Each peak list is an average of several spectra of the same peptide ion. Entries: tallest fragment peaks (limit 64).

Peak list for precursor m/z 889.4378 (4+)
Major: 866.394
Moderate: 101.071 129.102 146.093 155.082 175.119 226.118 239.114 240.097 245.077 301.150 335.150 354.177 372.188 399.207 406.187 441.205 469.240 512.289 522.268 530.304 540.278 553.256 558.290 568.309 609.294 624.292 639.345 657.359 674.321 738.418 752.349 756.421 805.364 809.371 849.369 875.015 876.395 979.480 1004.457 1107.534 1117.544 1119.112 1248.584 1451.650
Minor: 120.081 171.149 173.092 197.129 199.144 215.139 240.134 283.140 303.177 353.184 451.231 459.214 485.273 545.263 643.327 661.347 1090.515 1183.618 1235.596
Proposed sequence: ATAGASVVVSDINADAANHVVDEIQQLGGQAFAC[+57.0215]R [99%]
Monoisotopic mass: 3553.7220 Da; Backbone bonds with an ion: 19 of 34; Order not fixed by the main ion series: A1-T2, A3-G4, S10-N18, H19-I24
Explained peaks: 101.07 (immonium Q), 120.08 (immonium F), 155.08 (b2-H2O), 171.15 (internal VV-CO), 173.09 (b2), 175.12 (y1), 199.14 (internal VV), 226.12 (b3-H2O), 245.08 (internal DE), 283.14 (b4-H2O), 301.15 (b4), 335.15 (y2), 354.18 (b5-H2O), 372.19 (b5), 406.19 (y3), 441.21 (b6-H2O), 451.23 (internal HVVD), 459.21 (b6), 540.28 (b7-H2O), 553.26 (y4), 558.29 (b7), 624.29 (y5), 639.35 (b8-H2O), 643.33 (y17^3), 657.36 (b8), 738.42 (b9-H2O), 752.35 (y6), 756.42 (b9), 809.37 (y7), 849.37 (y8-NH3), 866.39 (y8), 979.48 (y9), 1090.52 (y10-NH3), 1107.53 (y10), 1235.60 (y11)

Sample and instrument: Taxonomy: Escherichia coli. Fragmentation technique: HCD.